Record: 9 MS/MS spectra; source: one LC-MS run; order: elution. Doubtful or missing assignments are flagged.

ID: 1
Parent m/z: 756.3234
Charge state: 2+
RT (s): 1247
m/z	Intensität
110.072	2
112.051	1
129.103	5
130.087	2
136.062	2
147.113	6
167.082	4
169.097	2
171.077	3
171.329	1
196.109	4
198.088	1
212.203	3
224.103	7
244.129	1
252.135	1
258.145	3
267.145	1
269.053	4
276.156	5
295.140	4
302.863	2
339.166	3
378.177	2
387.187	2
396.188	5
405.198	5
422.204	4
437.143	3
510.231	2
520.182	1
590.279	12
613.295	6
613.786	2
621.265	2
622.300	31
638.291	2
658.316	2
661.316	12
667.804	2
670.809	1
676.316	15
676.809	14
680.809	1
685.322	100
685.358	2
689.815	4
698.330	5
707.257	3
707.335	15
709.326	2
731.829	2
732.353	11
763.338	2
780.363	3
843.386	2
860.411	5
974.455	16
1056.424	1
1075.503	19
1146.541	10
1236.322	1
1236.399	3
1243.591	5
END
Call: TS[Phospho]PATNQAAGQEEK, probability 0.95; else T[Phospho]SPATNQAAGQEEK, probability 0.05
The site of the modification is ambiguous.
Modifications: phosphorylation on S2; Precursor error: +1.4 ppm; Species: Homo sapiens; Observed mass: 1510.632 Da; Residues the ladder does not order: T1-S2, G10-Q11
Matched peaks under the best match:
  129.103 y1-H2O+
  130.087 y1-NH3+
  147.113 y1+
  169.097 internal PA
  171.077 b2-H3PO4+
  258.145 y2-H2O+
  269.053 b2+
  276.156 y2+
  339.166 b4-H3PO4+
  387.187 y3-H2O+
  405.198 y3+
  437.143 b4+
  520.182 b5-H2O+
  590.279 y5+
  613.295 y12-H2O++
  613.786 y12-NH3++
  622.300 y12++
  661.316 y6+
  707.335 prec-H3PO4++
  732.353 y7+
  843.386 y8-NH3+
  860.411 y8+
  974.455 y9+
  1075.503 y10+
  1146.541 y11+
  1243.591 y12+

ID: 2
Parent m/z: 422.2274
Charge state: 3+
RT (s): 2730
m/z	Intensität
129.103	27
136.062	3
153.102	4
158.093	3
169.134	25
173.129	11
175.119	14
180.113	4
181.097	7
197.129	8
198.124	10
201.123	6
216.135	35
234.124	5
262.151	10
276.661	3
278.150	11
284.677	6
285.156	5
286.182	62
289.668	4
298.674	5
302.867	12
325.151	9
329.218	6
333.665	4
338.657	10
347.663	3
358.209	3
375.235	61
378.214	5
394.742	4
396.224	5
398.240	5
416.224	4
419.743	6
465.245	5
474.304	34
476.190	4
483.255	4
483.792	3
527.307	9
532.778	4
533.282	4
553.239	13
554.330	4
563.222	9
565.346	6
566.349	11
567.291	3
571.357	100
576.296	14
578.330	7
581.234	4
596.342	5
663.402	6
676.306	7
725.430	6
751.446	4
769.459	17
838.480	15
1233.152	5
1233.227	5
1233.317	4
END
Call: LSKS[Phospho]PTPVLSR, probability 0.99
Modifications: phosphorylation on S4; Precursor error: +1.2 ppm; Species: Homo sapiens; Observed mass: 1263.660 Da; Residues the ladder does not order: P5-T6
Matched peaks:
  158.093 y1-NH3+
  169.134 internal PV-CO
  173.129 a2+
  175.119 y1+
  197.129 internal PV
  198.124 internal SK-H2O
  201.123 b2+
  216.135 internal SK
  262.151 y2+
  286.182 y5++
  298.674 b6-H3PO4++
  329.218 b3+
  338.657 b6-H2O++
  347.663 b6++
  358.209 y3-NH3+
  375.235 y3+
  398.240 b4-H3PO4+
  416.224 prec-H2O+++
  419.743 y8-H3PO4++
  474.304 y4+
  483.792 y9-H3PO4++
  527.307 y10-H3PO4++
  532.778 y9++
  533.282 y9++ 13C
  554.330 y5-NH3+
  567.291 y10-H2O++
  571.357 y5+
  576.296 y10++
  596.342 b6-H3PO4+
  676.306 b6-H2O+
  751.446 y7-H2O+
  769.459 y7+
  838.480 y8-H3PO4+

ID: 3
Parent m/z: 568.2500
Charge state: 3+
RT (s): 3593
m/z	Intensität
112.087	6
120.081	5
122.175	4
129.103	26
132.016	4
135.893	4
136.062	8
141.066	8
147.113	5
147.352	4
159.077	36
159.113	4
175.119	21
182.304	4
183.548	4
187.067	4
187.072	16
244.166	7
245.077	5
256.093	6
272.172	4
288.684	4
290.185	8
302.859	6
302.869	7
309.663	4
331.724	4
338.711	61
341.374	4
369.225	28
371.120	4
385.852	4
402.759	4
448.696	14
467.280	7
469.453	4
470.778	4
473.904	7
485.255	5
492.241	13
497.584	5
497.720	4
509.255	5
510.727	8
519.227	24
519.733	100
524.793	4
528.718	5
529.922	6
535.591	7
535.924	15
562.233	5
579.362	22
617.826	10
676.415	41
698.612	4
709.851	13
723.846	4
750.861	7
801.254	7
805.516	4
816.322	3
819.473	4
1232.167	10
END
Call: DAS[Phospho]DGEDEKPPLPPR, probability 0.99
Modifications: phosphorylation on S3; Precursor error: +2.0 ppm; Species: Homo sapiens; Observed mass: 1701.728 Da; Residues the ladder does not order: D1-A2, S3-D4, G5-E6, P11-L12
Matched peaks:
  112.087 R-NH3 immonium
  159.077 a2+
  175.119 y1+
  187.072 b2+
  245.077 internal ED
  256.093 b3-H3PO4+
  272.172 y2+
  290.185 y5++
  338.711 y6++
  369.225 y3+
  371.120 b4-H3PO4+
  402.759 y7++
  467.280 y8++
  524.793 y9++
  535.591 prec-H3PO4+++
  562.233 b11-H3PO4++
  579.362 y5+
  617.826 y11++
  676.415 y6+
  709.851 y13-H3PO4++
  801.254 b8-H3PO4+

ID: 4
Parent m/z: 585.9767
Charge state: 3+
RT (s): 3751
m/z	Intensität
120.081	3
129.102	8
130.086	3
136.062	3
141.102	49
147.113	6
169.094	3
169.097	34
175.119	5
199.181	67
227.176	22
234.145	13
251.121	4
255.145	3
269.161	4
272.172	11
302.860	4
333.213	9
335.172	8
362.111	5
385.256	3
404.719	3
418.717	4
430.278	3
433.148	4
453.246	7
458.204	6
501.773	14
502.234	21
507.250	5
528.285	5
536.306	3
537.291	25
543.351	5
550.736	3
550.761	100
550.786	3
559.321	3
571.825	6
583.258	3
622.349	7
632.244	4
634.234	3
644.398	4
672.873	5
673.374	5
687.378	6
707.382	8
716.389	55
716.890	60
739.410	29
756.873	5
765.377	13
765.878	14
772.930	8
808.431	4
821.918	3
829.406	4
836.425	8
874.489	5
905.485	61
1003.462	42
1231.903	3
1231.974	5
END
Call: IISTTAS[Phospho]KTETPIVSK, probability 0.95
Modifications: phosphorylation on S7; Precursor error: +0.9 ppm; Species: Homo sapiens; Observed mass: 1754.908 Da; Residues the ladder does not order: S3-K8, T9-E10, P12-I13
Matched peaks:
  129.102 y1-H2O+
  130.086 y1-NH3+
  147.113 y1+
  199.181 a2+
  227.176 b2+
  234.145 y2+
  333.213 y3+
  536.306 y10-H3PO4++
  543.351 y5+
  571.825 y11-H3PO4++
  622.349 y12-H3PO4++
  644.398 y6+
  672.873 y13-H3PO4++
  673.374 y13-H3PO4++ 13C
  716.389 y14-H3PO4++
  716.890 y14-H3PO4++ 13C
  765.377 y14++
  765.878 y14++ 13C
  772.930 y15-H3PO4++
  821.918 y15++
  874.489 y8+

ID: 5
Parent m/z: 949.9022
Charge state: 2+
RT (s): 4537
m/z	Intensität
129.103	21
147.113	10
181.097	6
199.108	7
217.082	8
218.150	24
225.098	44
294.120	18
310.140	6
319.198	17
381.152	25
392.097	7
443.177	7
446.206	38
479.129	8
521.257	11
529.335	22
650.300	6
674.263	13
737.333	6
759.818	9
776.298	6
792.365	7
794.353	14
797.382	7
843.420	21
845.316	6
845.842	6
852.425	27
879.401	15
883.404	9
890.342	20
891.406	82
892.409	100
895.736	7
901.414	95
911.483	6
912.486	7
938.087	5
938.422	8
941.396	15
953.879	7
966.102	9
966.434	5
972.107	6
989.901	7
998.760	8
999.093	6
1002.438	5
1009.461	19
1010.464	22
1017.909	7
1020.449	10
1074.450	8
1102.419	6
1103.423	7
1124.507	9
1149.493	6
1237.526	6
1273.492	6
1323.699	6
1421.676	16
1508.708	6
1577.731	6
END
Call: SHS[Phospho]SPSLNPDTS[Phospho]PITAK, probability 0.75; else SHS[Phospho]SPSLNPDT[Phospho]SPITAK, probability 0.10; else SHSS[Phospho]PSLNPDTS[Phospho]PITAK, probability 0.05
The site of the modification is ambiguous.
Species: Homo sapiens; Observed mass: 1897.790 Da
Matched peaks under the best match:
  129.103 y1-H2O+
  147.113 y1+
  218.150 y2+
  225.098 b2+
  294.120 b3-H3PO4+
  319.198 y3+
  381.152 b4-H3PO4+
  392.097 b3+
  479.129 b4+
  529.335 y5+
  776.298 b7+
  792.365 b8-H3PO4+
  797.382 y7+
  890.342 b8+
  911.483 y9-H3PO4+
  941.396 prec-NH3++
  1009.461 y9+
  1010.464 y9+ 13C
  1102.419 b10+
  1103.423 b10+ 13C

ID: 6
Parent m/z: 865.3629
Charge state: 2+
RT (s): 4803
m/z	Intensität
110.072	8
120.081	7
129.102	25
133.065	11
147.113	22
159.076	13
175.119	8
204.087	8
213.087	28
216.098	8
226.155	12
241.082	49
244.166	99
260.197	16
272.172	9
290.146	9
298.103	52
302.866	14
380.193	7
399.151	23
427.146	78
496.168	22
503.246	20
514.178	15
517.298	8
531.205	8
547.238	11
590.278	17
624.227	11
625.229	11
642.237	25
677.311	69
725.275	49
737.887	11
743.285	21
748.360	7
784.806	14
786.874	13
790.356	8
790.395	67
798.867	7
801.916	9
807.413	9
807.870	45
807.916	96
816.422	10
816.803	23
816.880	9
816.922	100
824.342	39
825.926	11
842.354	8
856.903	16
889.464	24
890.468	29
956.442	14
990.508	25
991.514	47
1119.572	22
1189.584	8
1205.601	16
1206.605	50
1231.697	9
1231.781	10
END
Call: [Acetyl]-S[Phospho]EGESQTVLSSGSDPK, probability 0.99
Modifications: acetylation on the N-terminus and phosphorylation on S1; Precursor error: +1.2 ppm; Species: Homo sapiens; Observed mass: 1728.711 Da; Residues the ladder does not order: S1-E4, S5-Q6, G12-D14
Matched peaks:
  129.102 y1-H2O+
  147.113 y1+
  226.155 y2-H2O+
  241.082 b2-H3PO4+
  244.166 y2+
  298.103 b3-H3PO4+
  427.146 b4-H3PO4+
  503.246 y5+
  514.178 b5-H3PO4+
  590.278 y6+
  642.237 b6-H3PO4+
  677.311 y7+
  743.285 b7-H3PO4+
  790.395 y8+
  842.354 b8-H3PO4+
  889.464 y9+
  990.508 y10+
  1205.601 y12+

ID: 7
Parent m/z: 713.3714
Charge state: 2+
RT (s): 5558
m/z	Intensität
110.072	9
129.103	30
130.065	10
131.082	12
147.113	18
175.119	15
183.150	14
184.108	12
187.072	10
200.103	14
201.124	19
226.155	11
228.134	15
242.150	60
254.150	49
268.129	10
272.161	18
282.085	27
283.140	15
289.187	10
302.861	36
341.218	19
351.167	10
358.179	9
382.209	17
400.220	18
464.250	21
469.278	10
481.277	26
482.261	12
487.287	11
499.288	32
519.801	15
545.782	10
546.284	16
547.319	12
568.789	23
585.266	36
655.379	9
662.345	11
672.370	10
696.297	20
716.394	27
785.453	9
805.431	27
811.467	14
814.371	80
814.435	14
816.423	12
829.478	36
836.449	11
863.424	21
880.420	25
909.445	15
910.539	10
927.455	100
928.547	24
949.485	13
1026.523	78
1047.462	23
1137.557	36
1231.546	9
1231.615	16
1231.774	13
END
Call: GTIQVITQGTS[Phospho]LK, probability 0.80; else GTIQVITQGT[Phospho]SLK, probability 0.15
The site of the modification is ambiguous.
Species: Homo sapiens; Observed mass: 1424.728 Da
Matched peaks under the best match:
  129.103 y1-H2O+
  131.082 a2+
  147.113 y1+
  228.134 internal QV
  242.150 internal IQ
  254.150 b3-H2O+
  272.161 b3+
  341.218 internal IQV
  382.209 b4-H2O+
  400.220 b4+
  481.277 b5-H2O+
  482.261 b5-NH3+
  487.287 y5-H3PO4+
  499.288 b5+
  568.789 y10-H2O++
  585.266 y5+
  696.297 y6-NH3+
  716.394 y7-H3PO4+
  814.371 y7+
  829.478 y8-H3PO4+
  909.445 y8-H2O+
  927.455 y8+
  928.547 y9-H3PO4+
  1026.523 y9+
  1137.557 y10-NH3+

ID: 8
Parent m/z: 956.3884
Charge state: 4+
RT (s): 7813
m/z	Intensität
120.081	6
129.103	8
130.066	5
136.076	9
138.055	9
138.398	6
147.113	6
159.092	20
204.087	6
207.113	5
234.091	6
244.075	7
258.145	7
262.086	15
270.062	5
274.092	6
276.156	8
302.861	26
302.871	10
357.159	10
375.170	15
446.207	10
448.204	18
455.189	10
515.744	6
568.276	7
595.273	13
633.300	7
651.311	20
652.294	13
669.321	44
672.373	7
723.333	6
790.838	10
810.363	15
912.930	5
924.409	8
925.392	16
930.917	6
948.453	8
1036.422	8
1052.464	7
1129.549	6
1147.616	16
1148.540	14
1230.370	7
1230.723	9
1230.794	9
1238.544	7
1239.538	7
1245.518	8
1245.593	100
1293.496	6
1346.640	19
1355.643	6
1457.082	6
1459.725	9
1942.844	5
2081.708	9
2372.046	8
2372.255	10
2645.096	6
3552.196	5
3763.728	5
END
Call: C[Carbamidomethyl]TIAGVAYGHVPEPEDYGC[Carbamidomethyl]S[Phospho]PDEWQNSQFGDEK, probability 0.85; else C[Carbamidomethyl]TIAGVAYGHVPEPEDY[Phospho]GC[Carbamidomethyl]SPDEWQNSQFGDEK, probability 0.05
The site of the modification is ambiguous.
Modifications: carbamidomethylation on C1, carbamidomethylation on C19 and phosphorylation on S20; Precursor error: -1.1 ppm; Species: Homo sapiens; Observed mass: 3821.524 Da; Residues the ladder does not order: C1-T2, G5-H10, P12-E13, P14-E23, G30-D31
Matched peaks under the best match:
  120.081 F immonium
  129.103 y1-H2O+
  136.076 Y immonium
  147.113 y1+
  159.092 W immonium
  234.091 a2+
  244.075 b2-H2O+
  258.145 y2-H2O+
  262.086 b2+
  276.156 y2+
  357.159 b3-H2O+
  375.170 b3+
  446.207 b4+
  448.204 y4+
  515.744 b10++
  595.273 y5+
  669.321 b13-H2O++
  723.333 y6+
  810.363 y7+
  924.409 y8+
  1052.464 y9+
  1129.549 b11+
  1238.544 y10+
  1239.538 y10+ 13C
  1355.643 b13+

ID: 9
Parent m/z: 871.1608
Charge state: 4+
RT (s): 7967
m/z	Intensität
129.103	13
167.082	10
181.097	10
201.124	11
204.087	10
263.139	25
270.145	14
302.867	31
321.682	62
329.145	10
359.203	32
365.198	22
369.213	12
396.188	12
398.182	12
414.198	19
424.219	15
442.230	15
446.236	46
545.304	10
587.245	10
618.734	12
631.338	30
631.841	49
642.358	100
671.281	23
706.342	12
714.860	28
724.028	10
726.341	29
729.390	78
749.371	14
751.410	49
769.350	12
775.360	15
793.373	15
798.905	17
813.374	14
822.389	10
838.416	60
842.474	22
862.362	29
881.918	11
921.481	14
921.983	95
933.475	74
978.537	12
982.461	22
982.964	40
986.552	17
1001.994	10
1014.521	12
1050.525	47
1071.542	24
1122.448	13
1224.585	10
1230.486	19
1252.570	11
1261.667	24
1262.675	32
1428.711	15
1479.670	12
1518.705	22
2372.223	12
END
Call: SSPGLYTSPGQDSLQPTAVS[Phospho]PPYGGDISPVSPSR, probability 0.90
Modifications: phosphorylation on S20; Precursor error: +1.6 ppm; Species: Homo sapiens; Observed mass: 3480.614 Da; Residues the ladder does not order: S1-G4, Y6-T7, P9-Q15, P16-S20, P21-Y23, G25-D26, P32-R34
Matched peaks:
  201.124 internal SL
  270.145 internal PTA
  321.682 y6++
  329.145 b4+
  359.203 y3+
  365.198 y7++
  369.213 internal PTAV
  424.219 b5-H2O+
  442.230 b5+
  446.236 y4+
  545.304 y5+
  587.245 internal PPYGGD
  642.358 y6+
  706.342 b7+
  714.860 y14++
  729.390 y7+
  749.371 y15-H3PO4++
  775.360 b8-H2O+
  793.373 b8+
  798.905 y16-H3PO4++
  842.474 y8+
  933.475 y19-H3PO4++
  982.461 y19++
  982.964 y19++ 13C
  1014.521 y10+
  1071.542 y11+
  1428.711 y14+
  1518.705 b15+

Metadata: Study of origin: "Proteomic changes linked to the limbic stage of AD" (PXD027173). The analysed material came from Homo sapiens. Cryostat sections lysed in SDS/DTT, alkylated, ethanol precipitated; lysines chemically acetylated with NAS-d3 for global/acetylome, or Fe(III)-IMAC phosphopeptide enrichment; tryptic digestion; nanoLC C18 on Q Exactive HF-X, top20 or top15 DDA. Conditions of this sample: material: brain tissue, entorhinal cortex; clinical group: Alzheimer's disease (Braak stage III-IV); extract: Fe(III)-IMAC phosphopeptide enrichment. The enzyme used for digestion was trypsin. Frag. method: HCD.